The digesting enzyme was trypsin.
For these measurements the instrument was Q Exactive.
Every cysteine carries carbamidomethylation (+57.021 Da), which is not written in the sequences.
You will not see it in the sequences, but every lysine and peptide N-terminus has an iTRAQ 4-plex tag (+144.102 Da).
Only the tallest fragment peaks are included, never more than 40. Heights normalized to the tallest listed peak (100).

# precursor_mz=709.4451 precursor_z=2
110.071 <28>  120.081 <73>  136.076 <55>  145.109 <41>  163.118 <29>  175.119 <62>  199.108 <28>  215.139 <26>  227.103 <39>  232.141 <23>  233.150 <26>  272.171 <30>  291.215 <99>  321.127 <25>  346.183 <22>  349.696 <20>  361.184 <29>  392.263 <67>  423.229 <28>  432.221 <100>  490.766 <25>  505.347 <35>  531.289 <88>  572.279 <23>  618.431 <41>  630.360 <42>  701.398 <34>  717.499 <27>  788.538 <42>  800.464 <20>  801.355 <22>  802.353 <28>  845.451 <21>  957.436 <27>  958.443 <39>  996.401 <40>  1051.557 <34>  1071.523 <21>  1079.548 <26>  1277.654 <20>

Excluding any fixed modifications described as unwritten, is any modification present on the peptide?
No, there is none to report.

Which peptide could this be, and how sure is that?
SEAVVAVLLTK
ID confidence: 0.99

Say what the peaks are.
145.109 [whole tag], 215.139 [LT internal], 232.141 [b1], 291.215 [y1], 361.184 [b2], 392.263 [y2], 432.221 [b3], 505.347 [y3], 531.289 [b4], 618.431 [y4], 630.360 [b5], 701.398 [b6], 717.499 [y5], 788.538 [y6], 800.464 [b7]

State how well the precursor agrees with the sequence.
The calculated m/z comes out at 709.4471, for an error of -2.8 ppm.

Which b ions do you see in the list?
b1, b2, b3, b4, b5, b6 and b7.

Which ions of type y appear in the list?
y1, y2, y3, y4, y5 and y6.